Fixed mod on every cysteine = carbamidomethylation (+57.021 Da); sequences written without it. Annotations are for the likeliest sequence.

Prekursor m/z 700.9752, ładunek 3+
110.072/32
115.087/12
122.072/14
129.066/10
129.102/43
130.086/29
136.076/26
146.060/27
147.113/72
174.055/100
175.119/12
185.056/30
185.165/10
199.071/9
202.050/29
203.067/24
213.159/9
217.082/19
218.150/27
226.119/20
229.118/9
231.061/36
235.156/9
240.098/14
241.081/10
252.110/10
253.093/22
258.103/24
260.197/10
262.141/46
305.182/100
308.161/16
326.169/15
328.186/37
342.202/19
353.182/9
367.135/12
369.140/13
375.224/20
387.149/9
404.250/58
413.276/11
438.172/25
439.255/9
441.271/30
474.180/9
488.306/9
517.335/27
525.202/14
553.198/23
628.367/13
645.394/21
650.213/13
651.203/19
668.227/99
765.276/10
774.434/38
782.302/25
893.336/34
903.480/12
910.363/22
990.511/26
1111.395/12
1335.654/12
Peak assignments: y1 147.113; y2 218.150; y3 305.182; y4 404.250; y5 517.335; y6 645.394; y7 774.434; y8 903.480; y9 990.511; b2 231.061; b5 553.198; b6 668.227; b7 765.276; b8 893.336; y1-H2O 129.102; y1-NH3 130.086; y6-NH3 628.367; b6-H2O 650.213; b6-NH3 651.203; b8-H2O++ 438.172; a2 203.067; a5 525.202; internal IV-CO 185.165; internal SE-H2O 199.071; internal IV 213.159; internal SE 217.082; internal PQ 226.119; internal NH 252.110; internal HD 253.093; internal NHD 367.135; internal EEQ-H2O 369.140; internal EEQ 387.149; internal SEEQ 474.180; H immonium 110.072
Best hit: DDANHDPQW(+31.99)SEEQIVSAK
Match confidence: fairly high, 90%
Elemental formula: C87H129N25O36
Bond coverage: 14 of 17

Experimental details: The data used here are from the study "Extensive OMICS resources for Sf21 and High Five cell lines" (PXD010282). Species listed for the study: Spodoptera frugiperda and Trichoplusia ni. Recorded for this sample: strain: Sf21; material: cells; extract: tryptic peptides, high pH reversed-phase prefractionated; method: MaxQuant Andromeda peak list, HCD FTMS. The sample was digested using trypsin. Multiply charged fragments may be listed at their singly charged m/z, since the data were charge-deconvoluted.